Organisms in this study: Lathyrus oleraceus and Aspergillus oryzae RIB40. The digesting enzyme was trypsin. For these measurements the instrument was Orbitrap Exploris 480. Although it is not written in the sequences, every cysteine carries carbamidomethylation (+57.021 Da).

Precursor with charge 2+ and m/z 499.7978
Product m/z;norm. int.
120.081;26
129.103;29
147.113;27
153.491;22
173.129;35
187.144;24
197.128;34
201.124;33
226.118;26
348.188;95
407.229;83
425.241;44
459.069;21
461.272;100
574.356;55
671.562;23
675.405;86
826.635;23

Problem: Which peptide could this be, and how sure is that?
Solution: {"PVVELLNSK": 0.99}

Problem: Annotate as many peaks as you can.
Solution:
- y1, 147.11
- y3, 348.19
- y4, 461.27
- y5, 574.36
- b2, 197.13
- b4, 425.24
- y1-H2O, 129.10
- b4-H2O, 407.23

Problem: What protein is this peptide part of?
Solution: Indole-3-acetic acid-amido synthetase GH3.6 (KIW84_044016, A0A9D4XJX1, Pisum sativum), residues 615 to 623.

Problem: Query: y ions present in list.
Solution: y1, y3, y4 and y5.

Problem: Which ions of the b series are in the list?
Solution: b2 and b4.

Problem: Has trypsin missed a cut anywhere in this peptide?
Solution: Zero missed sites.